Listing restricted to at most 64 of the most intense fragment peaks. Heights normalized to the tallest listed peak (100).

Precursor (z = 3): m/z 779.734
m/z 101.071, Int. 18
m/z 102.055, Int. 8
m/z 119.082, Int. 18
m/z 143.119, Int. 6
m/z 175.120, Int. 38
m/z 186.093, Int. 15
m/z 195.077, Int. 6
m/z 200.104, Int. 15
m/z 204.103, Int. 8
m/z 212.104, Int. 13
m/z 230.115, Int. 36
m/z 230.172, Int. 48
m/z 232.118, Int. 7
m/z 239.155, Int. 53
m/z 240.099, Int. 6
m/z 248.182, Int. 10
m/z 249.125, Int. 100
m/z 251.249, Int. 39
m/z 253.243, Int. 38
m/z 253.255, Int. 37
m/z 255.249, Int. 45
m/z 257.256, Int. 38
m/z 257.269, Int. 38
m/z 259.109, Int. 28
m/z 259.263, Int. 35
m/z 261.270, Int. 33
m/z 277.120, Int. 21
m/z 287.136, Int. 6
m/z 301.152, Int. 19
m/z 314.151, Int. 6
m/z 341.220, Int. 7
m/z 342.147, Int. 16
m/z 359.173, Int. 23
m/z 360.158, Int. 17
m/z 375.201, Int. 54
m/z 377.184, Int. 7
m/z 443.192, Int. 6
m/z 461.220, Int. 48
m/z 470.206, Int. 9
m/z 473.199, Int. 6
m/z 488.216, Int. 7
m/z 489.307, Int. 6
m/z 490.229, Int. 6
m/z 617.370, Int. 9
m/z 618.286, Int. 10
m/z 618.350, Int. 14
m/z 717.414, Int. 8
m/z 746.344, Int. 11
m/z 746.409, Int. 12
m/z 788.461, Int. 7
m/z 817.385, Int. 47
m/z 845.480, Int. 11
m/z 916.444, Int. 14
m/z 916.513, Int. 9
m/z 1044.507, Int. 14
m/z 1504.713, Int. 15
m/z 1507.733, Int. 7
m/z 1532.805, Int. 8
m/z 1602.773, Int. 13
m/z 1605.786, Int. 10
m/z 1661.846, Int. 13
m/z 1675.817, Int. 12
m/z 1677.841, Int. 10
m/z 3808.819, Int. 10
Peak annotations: y1 at 175.120 | y3 at 375.201 | y4 at 490.229 | y5 at 618.286 | y6 at 746.344 | y7 at 817.385 | y8 at 916.444 | y9 at 1044.507 | y11 at 1532.805 | y12 at 1661.846 | b2 at 277.120 | y2-17 at 287.136 | y4-17 at 473.199 | b2-18 at 259.109 | b3-18 at 360.158 | b4-18 at 488.216 | a1 at 102.055 | a2 at 249.125 | internal-TQA at 301.152 | internal-FTQ-18 at 359.173 | internal-FTQ at 377.184 | internal-AQQD at 443.192 | internal-MK(+229.16)Q at 617.370 | internal-EMK(+229.16) at 618.350 | internal-VEMK(+229.16) at 717.414 | internal-EMK(+229.16)Q at 746.409 | imm Q at 101.071 | intact tag at 230.172
Hits:
#1 EFTQAVEMK(+229.16)QVAQQDAER	0.99
Mods: a TMT 6/10/11-plex tag on K9
Formula: C96[13C]4H162N27[15N]O34S
Matched intensity: 45%
Bond coverage: 11 of 17
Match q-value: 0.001
Protein match: Prohibitin (MGAL_10B041228, A0A8B6G5S6)
Taxon: Mytilus galloprovincialis
Precursor neutral mass: 2336.180 Da

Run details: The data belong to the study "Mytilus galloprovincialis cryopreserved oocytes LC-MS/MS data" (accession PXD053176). The sample comes from Mytilus galloprovincialis. Experimental condition: material: oocytes; multiplexed conditions: seawater control, DMSO 1.5 M, ethylene glycol 1.5 M, each cryoprotectant with flash freezing or monitored slow freezing; fraction: 8. Cleaved with trypsin. Instrument for these spectra: LTQ Orbitrap Elite.